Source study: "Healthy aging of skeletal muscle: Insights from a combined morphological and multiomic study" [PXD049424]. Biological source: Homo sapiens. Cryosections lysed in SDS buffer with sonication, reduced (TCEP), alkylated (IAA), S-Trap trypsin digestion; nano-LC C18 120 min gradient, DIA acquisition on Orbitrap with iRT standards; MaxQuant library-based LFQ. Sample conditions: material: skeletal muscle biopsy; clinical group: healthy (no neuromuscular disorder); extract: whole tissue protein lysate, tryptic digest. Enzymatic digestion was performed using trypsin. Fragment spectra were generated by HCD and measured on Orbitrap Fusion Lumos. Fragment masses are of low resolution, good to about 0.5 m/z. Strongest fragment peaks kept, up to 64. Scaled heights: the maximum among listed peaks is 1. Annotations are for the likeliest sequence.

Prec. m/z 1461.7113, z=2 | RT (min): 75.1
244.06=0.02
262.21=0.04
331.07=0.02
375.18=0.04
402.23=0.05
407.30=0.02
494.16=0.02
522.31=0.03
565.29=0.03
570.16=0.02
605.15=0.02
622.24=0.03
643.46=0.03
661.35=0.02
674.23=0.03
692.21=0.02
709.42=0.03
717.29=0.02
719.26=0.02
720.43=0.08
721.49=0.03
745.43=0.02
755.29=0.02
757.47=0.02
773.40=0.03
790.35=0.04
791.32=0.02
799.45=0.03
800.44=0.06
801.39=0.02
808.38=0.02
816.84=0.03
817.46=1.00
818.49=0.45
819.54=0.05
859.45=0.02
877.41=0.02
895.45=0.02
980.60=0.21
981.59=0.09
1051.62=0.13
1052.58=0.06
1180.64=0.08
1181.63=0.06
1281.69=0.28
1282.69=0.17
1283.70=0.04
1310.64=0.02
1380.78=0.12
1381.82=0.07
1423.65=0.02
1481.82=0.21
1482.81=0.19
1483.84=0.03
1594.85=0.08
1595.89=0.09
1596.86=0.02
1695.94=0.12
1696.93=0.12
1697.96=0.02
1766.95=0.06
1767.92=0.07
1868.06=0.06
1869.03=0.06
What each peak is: {"262.21": "y2", "375.18": "y3", "522.31": "y4", "720.43": "y6", "817.46": "y7", "980.60": "y8", "1051.62": "y9", "1180.64": "y10", "1281.69": "y11", "1380.78": "y12", "1481.82": "y13", "1594.85": "y14", "1695.94": "y15", "1766.95": "y16", "1868.06": "y17", "402.23": "b4", "565.29": "b5", "622.24": "b6", "709.42": "b7", "808.38": "b8", "895.45": "b9", "799.45": "y7-H2O", "800.44": "y7-NH3", "692.21": "b7-NH3", "790.35": "b8-H2O", "877.41": "b9-H2O", "1310.64": "b13-H2O", "1423.65": "b14-H2O", "721.49": "y6 isotope", "801.39": "y7-NH3 isotope", "818.49": "y7 isotope", "981.59": "y8 isotope", "1052.58": "y9 isotope", "1181.63": "y10 isotope", "1282.69": "y11 isotope", "1381.82": "y12 isotope", "1482.81": "y13 isotope", "1595.89": "y14 isotope", "1696.93": "y15 isotope", "1767.92": "y16 isotope", "1869.03": "y17 isotope"}
Peptide: ASNEYGSVSC[Carbamidomethyl]TATLTVTEAYPPTFLSR
Match confidence: strong, 90%
Modifications: carbamidomethylation on C10 | Matched intensity: 88% | Bonds covered: 21 of 26 | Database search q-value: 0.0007 | From protein: Titin (TTN, Q8WZ42) | Location: 4457-4483 | Species: Homo sapiens